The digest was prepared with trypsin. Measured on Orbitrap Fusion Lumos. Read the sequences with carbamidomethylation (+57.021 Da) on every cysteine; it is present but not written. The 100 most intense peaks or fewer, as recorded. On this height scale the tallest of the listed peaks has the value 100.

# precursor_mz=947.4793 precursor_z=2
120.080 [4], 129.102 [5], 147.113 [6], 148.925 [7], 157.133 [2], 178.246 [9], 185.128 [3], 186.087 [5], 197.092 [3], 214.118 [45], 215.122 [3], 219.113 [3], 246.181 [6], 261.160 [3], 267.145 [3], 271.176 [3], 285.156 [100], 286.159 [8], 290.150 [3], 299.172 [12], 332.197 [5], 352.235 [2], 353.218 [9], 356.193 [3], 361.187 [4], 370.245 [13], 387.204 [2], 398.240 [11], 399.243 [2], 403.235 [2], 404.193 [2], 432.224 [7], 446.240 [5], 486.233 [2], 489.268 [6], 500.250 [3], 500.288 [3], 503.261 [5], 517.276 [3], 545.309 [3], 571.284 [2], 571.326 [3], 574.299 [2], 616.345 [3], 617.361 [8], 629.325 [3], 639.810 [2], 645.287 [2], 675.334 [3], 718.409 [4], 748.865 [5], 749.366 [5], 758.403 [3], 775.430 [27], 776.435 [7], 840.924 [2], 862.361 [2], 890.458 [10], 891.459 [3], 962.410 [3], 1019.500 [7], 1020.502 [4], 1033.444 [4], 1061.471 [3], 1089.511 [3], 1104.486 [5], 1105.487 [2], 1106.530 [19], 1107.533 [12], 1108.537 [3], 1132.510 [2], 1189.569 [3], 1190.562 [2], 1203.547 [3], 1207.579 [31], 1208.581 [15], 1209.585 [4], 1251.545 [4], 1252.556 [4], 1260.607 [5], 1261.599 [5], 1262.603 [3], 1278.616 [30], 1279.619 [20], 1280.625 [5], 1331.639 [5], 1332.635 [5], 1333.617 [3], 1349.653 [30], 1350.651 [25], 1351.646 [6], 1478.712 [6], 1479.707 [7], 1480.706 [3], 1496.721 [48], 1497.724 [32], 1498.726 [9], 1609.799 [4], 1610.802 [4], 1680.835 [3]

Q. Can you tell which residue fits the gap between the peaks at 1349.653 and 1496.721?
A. Spacing 147.068 -> phenylalanine (F), residue mass 147.068.

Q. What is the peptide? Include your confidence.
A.
1. VNAIFAATSEDGTKNEVK (confidence 99%)

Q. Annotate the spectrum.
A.
mz,ion
120.080,F immonium
129.102,y1-H2O
147.113,y1
157.133,internal-AI-CO
185.128,internal-AI
186.087,internal-NA
197.092,b2-NH3
214.118,b2
215.122,b2 13C
219.113,internal-FA
246.181,y2
261.160,internal-IF
267.145,b3-H2O
285.156,b3
286.159,b3 13C
290.150,internal-FAA
299.172,internal-NAI
332.197,internal-AIF
370.245,a4
398.240,b4
399.243,b4 13C
403.235,internal-AIFA
446.240,internal-NAIF
489.268,y4
545.309,b5
616.345,b6
617.361,y5
639.810,y12^2
675.334,y13^2
718.409,y6
748.865,y14^2
749.366,y14^2 13C
758.403,y7-NH3
775.430,y7
776.435,y7 13C
840.924,y16^2
890.458,y8
891.459,y8 13C
1019.500,y9
1020.502,y9 13C
1089.511,y10-NH3
1106.530,y10
1107.533,y10 13C
1108.537,y10 13C2
1189.569,y11-H2O
1190.562,y11-H2O 13C
1207.579,y11
1208.581,y11 13C
1209.585,y11 13C2
1260.607,y12-H2O
1261.599,y12-NH3
1262.603,y12-NH3 13C
1278.616,y12
1279.619,y12 13C
1280.625,y12 13C2
1331.639,y13-H2O
1332.635,y13-H2O 13C
1349.653,y13
1350.651,y13 13C
1351.646,y13 13C2
1478.712,y14-H2O
1479.707,y14-NH3
1480.706,y14-NH3 13C
1496.721,y14
1497.724,y14 13C
1498.726,y14 13C2
1609.799,y15
1610.802,y15 13C
1680.835,y16

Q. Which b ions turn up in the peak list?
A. b2, b3, b4, b5 and b6.